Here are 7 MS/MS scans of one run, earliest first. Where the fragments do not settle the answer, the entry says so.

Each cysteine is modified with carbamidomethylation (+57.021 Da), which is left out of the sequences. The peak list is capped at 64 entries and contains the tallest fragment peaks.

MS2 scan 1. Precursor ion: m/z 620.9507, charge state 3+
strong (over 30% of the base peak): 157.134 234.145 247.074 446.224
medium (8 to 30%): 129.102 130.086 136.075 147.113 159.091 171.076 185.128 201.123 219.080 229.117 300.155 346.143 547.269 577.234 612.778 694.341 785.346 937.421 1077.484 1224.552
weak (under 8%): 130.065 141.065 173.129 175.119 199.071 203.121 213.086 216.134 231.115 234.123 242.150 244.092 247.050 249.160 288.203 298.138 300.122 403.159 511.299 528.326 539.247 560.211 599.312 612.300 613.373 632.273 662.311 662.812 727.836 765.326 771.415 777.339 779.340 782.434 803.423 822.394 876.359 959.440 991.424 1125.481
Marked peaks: no ion series assigned
Proposed sequence: no confident match

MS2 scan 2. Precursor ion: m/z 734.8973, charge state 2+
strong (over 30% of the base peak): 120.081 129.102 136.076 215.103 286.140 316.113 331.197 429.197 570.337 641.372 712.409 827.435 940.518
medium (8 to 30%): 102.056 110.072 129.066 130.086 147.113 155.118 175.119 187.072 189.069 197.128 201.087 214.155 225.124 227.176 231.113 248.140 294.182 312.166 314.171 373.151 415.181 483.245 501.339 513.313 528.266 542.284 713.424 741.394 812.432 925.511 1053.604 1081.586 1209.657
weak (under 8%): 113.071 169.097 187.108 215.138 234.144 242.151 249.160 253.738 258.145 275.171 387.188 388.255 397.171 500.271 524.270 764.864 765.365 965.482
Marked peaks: no ion series assigned
Proposed sequence: not identified

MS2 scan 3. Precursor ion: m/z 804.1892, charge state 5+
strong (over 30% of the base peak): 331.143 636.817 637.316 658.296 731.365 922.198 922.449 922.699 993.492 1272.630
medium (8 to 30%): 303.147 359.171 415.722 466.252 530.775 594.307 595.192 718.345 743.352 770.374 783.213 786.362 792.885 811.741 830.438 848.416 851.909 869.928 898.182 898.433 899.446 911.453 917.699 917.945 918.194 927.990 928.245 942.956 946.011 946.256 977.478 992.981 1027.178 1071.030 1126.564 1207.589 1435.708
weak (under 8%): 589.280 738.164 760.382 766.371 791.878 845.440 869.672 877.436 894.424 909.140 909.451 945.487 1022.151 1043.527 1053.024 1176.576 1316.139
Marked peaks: no ion series assigned
Proposed sequence: unknown

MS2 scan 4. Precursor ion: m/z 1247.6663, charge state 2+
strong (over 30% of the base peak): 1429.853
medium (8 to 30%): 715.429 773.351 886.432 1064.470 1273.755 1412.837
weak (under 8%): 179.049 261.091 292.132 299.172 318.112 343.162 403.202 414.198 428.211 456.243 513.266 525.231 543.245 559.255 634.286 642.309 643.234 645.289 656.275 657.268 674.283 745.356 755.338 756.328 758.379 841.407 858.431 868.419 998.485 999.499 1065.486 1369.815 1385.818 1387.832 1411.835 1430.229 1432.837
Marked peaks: no ion series assigned
Proposed sequence: not identified

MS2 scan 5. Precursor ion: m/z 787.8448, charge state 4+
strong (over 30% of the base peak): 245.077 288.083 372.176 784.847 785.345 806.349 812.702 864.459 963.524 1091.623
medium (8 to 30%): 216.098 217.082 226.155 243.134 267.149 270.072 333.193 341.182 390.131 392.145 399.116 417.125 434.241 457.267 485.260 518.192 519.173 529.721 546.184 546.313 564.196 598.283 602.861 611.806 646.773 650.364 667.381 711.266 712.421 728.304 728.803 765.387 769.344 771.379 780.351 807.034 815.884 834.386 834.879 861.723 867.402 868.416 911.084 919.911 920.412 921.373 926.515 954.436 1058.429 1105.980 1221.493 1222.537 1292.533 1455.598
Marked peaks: no ion series assigned
Proposed sequence: no reliable match

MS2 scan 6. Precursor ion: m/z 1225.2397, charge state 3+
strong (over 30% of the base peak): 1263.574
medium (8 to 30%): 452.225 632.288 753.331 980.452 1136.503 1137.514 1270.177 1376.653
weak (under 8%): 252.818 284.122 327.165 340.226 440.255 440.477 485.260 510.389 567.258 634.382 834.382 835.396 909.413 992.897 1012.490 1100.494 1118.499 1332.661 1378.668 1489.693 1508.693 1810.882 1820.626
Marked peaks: no ion series assigned
Proposed sequence: none found

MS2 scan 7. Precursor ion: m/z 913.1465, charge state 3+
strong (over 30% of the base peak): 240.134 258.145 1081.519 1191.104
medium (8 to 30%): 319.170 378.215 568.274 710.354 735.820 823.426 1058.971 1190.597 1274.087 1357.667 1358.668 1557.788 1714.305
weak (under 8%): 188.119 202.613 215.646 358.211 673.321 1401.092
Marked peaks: no ion series assigned
Proposed sequence: unknown

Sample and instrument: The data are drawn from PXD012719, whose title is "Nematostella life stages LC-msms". The sample was prepared from Nematostella vectensis. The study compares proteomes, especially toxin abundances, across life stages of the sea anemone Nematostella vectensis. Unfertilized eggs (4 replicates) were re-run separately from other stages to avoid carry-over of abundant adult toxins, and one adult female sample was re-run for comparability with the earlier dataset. The protease here was trypsin. Acquisition details: instrument Q Exactive, fragmentation HCD.